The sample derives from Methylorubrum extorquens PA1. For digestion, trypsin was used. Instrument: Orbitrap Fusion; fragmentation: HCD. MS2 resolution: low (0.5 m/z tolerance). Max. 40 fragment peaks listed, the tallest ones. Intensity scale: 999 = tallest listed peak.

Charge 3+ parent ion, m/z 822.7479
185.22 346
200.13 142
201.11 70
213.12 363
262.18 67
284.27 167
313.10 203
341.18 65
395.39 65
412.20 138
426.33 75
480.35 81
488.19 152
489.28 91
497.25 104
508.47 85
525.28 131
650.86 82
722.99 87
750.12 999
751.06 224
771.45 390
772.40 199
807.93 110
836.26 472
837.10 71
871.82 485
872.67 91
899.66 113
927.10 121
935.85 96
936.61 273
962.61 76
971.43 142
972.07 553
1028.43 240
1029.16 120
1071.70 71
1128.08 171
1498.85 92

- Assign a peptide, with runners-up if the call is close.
  VLAQLAEAGDPTNDATKPWPESR
Chance of being right: 99%

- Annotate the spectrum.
    750.12 y13++
  871.82 y16++
  836.26 y15++
  771.45 y6
  213.12 b2
  185.22 a2
  1028.43 y19++
  772.40 y6 isotope
  284.27 b3
  488.19 y4
  971.43 y18++
  412.20 b4
  525.28 b5
  927.10 y17-H2O++
  497.25 a5
  935.85 y17++
  650.86 y11++
  962.61 y18-H2O++
  1071.70 y9
  262.18 y2
  395.39 b4-NH3

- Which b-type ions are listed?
  b2, b3, b4 and b5.

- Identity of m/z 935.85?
  Identity of m/z 935.85: y17++ - the last 17 residues (EAGDPTNDATKPWPESR), charge 2+.

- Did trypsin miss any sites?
  None were missed.

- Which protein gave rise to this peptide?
  Catalase-related peroxidase (KEC54_13030, A0AAX3WPH9), residues 249 to 271; the same sequence is also encoded elsewhere (other genes: 1).